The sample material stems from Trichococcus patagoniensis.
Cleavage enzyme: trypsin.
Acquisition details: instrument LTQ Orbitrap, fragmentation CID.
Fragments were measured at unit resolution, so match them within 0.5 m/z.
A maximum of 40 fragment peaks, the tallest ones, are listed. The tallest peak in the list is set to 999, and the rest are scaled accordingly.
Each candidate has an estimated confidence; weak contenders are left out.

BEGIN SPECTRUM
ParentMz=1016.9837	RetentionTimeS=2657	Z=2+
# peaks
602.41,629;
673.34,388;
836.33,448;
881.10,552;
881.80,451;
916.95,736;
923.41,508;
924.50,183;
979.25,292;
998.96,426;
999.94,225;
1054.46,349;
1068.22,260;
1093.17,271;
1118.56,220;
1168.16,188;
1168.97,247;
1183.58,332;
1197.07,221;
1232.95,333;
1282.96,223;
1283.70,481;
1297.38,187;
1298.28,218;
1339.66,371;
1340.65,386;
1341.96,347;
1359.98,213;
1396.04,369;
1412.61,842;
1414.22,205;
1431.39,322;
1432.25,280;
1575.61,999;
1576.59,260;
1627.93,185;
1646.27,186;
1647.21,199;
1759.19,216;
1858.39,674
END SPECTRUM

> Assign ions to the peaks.
ion	m/z
y5	602.41
y6	673.34
y7	836.33
y8	923.41
y9	1054.46
y10	1183.58
y11	1297.38
y12	1412.61
y13	1575.61
y14++	881.80
y15++	916.95
b8	979.25
b12	1431.39
b9-NH3	1093.17
y8 isotope	924.50
b12 isotope	1432.25
y13 isotope	1576.59

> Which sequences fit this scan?
TVAWYDNEMSYASQLVR
Posterior probability: 99%

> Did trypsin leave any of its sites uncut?
Missed cleavages: none.

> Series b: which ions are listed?
b8 and b12.